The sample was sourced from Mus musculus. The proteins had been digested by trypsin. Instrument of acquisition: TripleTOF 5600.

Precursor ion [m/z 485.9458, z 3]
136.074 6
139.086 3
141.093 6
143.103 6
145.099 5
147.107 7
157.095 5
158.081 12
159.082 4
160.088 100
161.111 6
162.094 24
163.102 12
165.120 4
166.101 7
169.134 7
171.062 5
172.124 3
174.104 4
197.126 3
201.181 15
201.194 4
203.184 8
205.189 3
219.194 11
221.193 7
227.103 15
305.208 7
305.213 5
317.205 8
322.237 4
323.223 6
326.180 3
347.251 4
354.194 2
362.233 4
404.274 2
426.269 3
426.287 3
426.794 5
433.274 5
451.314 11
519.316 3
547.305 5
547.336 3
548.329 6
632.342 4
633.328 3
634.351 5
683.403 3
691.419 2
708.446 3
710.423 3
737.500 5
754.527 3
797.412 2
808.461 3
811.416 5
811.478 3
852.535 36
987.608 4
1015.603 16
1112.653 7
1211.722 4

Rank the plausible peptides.
[+304.2054]-K[+304.2054]DYPVEP 95%

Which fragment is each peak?
852.54 is b2 | 1015.60 is b3 | 227.10 is y2-H2O | 1112.65 is b4 | 136.07 is immonium Y | 305.21 is whole tag | 737.50 is b1 | 987.61 is a3 | 1211.72 is b5

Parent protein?
Acyl-coenzyme A thioesterase 9, mitochondrial (Acot9, Q9R0X4), residues 433 to 439; it is shared, with other genes numbering 1.

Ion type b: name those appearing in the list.
b1, b2, b3, b4 and b5.

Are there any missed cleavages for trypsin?
The enzyme failed to cut after K1, giving a count of 1.

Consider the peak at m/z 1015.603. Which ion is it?
Assignment for m/z 1015.603: b3, i.e. the first 3 residues (KDY), charge 1+.